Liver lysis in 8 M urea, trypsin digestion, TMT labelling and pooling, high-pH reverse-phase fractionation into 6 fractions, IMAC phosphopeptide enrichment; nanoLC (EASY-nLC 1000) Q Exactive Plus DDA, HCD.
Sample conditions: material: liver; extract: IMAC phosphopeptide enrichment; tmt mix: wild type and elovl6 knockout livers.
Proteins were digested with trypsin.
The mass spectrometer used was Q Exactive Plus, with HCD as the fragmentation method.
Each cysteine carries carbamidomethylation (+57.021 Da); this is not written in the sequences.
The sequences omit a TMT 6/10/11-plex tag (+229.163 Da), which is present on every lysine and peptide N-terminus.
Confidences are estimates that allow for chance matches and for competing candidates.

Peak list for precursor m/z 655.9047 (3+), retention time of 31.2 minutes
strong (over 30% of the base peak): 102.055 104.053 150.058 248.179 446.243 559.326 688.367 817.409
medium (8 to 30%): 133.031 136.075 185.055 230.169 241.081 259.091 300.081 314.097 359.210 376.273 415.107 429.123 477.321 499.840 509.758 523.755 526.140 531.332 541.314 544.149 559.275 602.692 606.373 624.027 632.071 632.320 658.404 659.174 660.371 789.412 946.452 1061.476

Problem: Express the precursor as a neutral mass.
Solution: 1964.692 Da. Working: subtract the proton mass 1.00728 from the m/z, then multiply by 3.

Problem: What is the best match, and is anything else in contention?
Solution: ESLEEEDDS[Phospho]DEDNM
Est. probability: 0.99

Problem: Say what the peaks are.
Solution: 102.055 imm(E), 104.053 imm(M), 150.058 y1, 230.169 intact tag, 241.081 internal EE-18, 259.091 internal EE, 359.210 b1, 446.243 b2, 531.332 a3, 541.314 b3-18, 559.326 b3, 660.371 a4, 688.367 b4, 789.412 a5, 817.409 b5, 946.452 b6, 1061.476 b7

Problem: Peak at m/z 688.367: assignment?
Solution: m/z 688.367 is assigned as b4, that is, the first 4 residues (ESLE), charge 1+.

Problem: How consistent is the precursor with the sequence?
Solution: Theoretical m/z = 655.9046, thus error = +0.1 ppm.